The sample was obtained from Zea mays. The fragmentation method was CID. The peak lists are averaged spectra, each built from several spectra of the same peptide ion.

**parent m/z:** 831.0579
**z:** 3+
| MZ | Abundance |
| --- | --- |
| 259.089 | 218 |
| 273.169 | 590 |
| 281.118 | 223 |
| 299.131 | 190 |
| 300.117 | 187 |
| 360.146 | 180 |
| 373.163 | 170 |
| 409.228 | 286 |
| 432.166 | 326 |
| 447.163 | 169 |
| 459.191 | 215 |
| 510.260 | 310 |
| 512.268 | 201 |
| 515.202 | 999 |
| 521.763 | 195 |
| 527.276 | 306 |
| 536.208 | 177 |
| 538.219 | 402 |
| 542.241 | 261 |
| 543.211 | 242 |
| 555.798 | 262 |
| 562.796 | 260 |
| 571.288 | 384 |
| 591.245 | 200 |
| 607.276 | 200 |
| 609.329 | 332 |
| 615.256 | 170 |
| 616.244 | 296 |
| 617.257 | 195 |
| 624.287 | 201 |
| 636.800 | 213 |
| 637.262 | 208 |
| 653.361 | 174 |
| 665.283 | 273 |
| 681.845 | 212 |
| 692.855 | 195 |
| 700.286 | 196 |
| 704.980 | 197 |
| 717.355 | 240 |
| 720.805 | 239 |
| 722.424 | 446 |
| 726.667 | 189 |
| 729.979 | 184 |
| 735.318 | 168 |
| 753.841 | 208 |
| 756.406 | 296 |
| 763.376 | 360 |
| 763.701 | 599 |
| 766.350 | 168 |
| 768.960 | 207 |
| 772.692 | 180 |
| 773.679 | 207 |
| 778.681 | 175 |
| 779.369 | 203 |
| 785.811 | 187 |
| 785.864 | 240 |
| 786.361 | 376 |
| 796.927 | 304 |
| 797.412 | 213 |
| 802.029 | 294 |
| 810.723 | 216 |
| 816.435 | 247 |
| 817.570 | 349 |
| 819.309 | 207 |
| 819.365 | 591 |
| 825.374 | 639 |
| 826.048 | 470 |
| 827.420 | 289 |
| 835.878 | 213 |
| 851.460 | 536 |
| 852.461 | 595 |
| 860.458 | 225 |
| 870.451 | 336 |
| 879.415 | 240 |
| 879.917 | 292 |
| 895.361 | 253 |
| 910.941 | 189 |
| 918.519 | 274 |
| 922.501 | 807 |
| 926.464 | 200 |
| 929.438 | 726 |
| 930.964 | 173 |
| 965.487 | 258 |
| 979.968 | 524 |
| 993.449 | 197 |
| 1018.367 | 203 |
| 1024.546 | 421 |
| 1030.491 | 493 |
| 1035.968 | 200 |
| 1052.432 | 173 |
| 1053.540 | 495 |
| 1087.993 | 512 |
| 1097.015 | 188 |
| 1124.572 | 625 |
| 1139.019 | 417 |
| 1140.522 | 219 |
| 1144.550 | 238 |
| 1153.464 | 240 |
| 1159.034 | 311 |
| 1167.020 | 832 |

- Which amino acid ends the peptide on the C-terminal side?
  Arginine, written R.

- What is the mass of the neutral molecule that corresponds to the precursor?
  2490.152 Da, the result of (m/z minus 1.00728) times 3.

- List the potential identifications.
  SAGTDTTTSVMEWAMAELVTHPR
Assignment confidence: 99%

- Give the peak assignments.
  y3 = 409.228, y4 = 510.260, y5 = 609.329, y6 = 722.424, y7 = 851.460, y8 = 922.501, y9 = 1053.540, y9²⁺ = 527.276, y10 = 1124.572, y10²⁺ = 562.796, y13²⁺ = 785.864, y16²⁺ = 929.438, y17²⁺ = 979.968, y18²⁺ = 1030.491, y19²⁺ = 1087.993, y21²⁺ = 1167.020, y22³⁺ = 802.029, b5 = 432.166, b8 = 735.318, b11 = 1052.432, b22²⁺ = 1159.034, b4-H2O = 299.131, b6-H2O = 515.202, b7-H2O = 616.244, precursor-NH3³⁺ = 825.374, int(MEW) = 447.163, b7-H2O 13C = 617.257, y13²⁺ 13C = 786.361